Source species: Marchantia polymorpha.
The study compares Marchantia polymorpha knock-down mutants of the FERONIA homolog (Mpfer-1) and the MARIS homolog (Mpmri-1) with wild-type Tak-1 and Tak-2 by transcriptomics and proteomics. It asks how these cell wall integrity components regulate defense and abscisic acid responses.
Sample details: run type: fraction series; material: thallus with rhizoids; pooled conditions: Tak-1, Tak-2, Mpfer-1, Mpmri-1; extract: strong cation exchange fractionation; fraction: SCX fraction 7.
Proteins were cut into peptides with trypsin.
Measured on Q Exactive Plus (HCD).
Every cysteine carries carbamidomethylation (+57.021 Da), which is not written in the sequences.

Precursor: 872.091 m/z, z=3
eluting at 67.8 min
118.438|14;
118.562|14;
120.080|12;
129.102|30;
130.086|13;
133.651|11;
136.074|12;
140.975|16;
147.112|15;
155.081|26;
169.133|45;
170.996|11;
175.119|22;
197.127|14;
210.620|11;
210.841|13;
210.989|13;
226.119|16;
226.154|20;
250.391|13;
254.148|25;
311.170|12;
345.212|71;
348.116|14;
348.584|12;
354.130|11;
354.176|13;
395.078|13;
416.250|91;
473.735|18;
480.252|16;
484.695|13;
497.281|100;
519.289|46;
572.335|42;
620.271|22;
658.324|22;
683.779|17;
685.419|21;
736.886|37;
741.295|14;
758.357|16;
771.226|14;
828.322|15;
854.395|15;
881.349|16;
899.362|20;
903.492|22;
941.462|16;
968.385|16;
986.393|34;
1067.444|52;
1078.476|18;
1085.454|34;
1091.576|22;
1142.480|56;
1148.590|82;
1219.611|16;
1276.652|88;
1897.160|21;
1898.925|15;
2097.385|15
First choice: GAEQHM[Oxidation]ASASVGPVGAGSTSMLGVAPTK
Estimated confidence: 99%
Molecular formula: C108H180N32O39S2
Calculated mass: 2613.2527 Da
Matched intensity: 61%
Stretches of unproven order: G1-A7, S18-T19, S20-M21, G23-V24, P26-T27
Assignments:
m/z 129.102: y1-H2O
m/z 130.086: y1-NH3
m/z 147.112: y1
m/z 155.081: GP internal
m/z 169.133: PV-CO internal
m/z 197.127: PV internal
m/z 254.148: VGP internal
m/z 311.170: GPVG internal
m/z 345.212: y3
m/z 416.250: y4
m/z 484.695: b10-H2O^2
m/z 572.335: y6
m/z 620.271: b13^2
m/z 685.419: y7
m/z 736.886: y16^2
m/z 741.295: b7
m/z 828.322: b8
m/z 881.349: b9-H2O
m/z 899.362: b9
m/z 903.492: y9
m/z 968.385: b10-H2O
m/z 986.393: b10
m/z 1067.444: b11-H2O
m/z 1085.454: b11
m/z 1091.576: y11
m/z 1142.480: b12
m/z 1148.590: y12
m/z 1219.611: y13
m/z 1276.652: y14